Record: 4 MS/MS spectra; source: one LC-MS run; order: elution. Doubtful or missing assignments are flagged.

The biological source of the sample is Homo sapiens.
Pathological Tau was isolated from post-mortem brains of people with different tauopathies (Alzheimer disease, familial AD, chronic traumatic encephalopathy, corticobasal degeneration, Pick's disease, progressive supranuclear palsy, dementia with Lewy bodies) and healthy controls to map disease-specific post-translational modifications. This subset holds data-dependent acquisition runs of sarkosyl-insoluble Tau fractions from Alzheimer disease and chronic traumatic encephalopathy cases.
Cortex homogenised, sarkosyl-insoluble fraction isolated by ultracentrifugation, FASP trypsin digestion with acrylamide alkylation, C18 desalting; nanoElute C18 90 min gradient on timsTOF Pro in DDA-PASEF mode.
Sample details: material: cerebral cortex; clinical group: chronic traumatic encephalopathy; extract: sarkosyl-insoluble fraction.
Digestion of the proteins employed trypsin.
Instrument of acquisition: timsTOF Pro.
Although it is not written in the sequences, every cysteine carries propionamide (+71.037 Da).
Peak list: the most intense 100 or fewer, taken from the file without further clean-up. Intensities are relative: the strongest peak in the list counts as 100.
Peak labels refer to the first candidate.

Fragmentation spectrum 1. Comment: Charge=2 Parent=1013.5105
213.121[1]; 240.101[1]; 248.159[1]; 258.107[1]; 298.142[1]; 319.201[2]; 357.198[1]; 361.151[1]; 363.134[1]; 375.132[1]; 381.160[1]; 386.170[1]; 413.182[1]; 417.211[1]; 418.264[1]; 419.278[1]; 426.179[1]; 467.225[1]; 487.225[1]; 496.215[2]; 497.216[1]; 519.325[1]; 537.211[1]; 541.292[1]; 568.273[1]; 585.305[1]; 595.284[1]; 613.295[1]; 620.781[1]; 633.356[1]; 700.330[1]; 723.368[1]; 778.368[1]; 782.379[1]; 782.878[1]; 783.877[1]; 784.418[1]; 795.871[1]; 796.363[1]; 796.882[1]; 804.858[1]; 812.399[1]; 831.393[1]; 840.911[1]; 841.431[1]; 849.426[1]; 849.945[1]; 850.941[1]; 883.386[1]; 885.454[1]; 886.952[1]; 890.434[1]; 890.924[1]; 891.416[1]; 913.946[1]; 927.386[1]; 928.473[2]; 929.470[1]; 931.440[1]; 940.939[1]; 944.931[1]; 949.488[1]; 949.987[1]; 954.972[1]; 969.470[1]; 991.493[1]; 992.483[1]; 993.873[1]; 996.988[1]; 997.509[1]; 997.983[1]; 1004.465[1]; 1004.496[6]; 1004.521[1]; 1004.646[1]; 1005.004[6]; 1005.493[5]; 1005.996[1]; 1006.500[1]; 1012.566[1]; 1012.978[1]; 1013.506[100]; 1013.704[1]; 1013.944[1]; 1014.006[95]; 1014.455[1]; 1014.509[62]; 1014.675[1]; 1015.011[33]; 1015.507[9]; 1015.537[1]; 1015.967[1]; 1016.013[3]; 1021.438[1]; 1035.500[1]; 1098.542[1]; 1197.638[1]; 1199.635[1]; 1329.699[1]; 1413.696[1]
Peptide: unknown

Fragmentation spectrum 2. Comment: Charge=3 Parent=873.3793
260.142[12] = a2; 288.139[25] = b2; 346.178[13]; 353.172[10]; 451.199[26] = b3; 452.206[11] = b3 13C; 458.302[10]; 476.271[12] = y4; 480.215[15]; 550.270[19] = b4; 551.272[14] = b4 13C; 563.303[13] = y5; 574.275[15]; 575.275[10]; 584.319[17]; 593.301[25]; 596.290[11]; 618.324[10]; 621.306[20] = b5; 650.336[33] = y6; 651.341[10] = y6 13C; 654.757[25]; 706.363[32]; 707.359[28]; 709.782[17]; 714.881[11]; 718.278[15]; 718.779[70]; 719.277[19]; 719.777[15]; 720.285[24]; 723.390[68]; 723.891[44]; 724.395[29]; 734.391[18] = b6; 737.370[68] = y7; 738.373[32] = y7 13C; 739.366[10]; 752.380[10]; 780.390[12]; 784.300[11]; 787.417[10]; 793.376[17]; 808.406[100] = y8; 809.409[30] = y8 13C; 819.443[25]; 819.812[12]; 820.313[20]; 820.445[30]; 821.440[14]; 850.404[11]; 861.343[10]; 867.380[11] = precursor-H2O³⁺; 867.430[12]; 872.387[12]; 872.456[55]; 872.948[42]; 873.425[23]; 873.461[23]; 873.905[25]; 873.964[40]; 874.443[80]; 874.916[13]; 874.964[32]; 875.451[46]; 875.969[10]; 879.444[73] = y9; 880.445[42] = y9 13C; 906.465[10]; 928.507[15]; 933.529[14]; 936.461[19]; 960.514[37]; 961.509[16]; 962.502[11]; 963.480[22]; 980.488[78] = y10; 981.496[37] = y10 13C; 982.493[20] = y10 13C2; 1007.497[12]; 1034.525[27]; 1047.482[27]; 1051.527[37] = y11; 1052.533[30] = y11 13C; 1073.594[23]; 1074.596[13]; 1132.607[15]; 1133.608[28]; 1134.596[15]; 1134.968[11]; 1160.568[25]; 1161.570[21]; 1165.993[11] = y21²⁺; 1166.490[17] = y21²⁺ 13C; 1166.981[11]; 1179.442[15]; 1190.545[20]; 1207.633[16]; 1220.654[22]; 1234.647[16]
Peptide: LCYVALDFEQEM(+15.99)ATAASSSSLEK with a calcium ion in place of two protons (+37.947 Da) (unlocalised)
Chance of being right: 0.90

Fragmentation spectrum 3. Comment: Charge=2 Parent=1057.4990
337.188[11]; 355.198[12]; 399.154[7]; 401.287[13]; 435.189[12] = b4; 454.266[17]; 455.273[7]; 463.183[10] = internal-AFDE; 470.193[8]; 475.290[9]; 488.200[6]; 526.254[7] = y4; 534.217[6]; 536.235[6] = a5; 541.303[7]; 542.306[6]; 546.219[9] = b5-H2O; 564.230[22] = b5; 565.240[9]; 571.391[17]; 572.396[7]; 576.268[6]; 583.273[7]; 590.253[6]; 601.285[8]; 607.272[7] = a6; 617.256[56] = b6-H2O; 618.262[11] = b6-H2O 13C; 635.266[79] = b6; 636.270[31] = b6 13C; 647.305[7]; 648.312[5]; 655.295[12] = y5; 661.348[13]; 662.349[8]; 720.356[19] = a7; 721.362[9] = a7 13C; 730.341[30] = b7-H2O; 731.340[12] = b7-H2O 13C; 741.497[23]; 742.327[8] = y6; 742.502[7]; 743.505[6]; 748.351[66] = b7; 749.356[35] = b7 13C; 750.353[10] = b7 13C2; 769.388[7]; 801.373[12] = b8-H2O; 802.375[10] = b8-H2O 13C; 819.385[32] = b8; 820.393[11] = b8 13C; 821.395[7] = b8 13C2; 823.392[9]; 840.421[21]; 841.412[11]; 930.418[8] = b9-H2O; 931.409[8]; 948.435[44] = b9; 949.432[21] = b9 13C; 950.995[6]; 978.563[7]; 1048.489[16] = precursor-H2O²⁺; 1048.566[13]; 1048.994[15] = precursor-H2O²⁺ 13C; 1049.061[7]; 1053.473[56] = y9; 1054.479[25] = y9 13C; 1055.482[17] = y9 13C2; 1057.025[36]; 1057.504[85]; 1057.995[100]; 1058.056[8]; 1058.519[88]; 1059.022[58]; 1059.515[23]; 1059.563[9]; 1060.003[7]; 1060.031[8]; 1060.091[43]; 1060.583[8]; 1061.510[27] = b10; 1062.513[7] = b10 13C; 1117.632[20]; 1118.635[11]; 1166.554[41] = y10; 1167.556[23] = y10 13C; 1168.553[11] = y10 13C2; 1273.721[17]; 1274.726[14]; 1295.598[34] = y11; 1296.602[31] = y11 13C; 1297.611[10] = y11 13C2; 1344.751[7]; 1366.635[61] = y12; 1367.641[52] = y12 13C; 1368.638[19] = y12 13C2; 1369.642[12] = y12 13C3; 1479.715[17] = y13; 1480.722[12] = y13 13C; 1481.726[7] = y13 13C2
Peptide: TAFDEAIAELDT(-18.01)LSEESYK
Chance of being right: 0.50
Not ruled out: TAFDEAIAELD(-18.01)TLSEESYK (prob. 0.30)
Localization is not certain.

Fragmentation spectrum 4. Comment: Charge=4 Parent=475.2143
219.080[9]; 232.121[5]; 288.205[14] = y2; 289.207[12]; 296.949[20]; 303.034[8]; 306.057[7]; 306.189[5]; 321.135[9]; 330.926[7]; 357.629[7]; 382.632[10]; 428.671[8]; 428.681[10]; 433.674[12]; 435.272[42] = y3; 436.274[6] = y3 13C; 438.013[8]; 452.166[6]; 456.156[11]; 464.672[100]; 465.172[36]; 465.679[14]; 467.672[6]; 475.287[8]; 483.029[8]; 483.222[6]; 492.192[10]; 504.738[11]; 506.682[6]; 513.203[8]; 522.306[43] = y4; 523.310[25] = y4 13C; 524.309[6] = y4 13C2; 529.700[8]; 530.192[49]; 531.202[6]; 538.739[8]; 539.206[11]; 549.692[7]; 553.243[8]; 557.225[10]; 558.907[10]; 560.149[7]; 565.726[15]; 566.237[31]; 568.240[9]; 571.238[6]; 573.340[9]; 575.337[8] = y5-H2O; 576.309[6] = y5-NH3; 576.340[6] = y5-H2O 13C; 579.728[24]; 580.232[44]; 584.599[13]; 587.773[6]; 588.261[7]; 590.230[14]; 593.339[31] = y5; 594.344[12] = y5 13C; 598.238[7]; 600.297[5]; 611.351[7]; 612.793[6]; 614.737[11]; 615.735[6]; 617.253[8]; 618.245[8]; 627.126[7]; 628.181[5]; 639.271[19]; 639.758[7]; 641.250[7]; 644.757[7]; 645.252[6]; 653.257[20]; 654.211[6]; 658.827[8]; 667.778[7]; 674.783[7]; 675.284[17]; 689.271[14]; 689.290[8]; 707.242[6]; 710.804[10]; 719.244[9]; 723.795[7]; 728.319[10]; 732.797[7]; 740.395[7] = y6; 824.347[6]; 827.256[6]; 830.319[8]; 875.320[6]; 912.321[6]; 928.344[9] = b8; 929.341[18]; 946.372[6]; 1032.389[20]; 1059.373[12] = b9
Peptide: FGVEQDVDMVFASFIR and a calcium ion in place of two protons (+37.947 Da), position not fixed by the fragments
Chance of being right: 0.40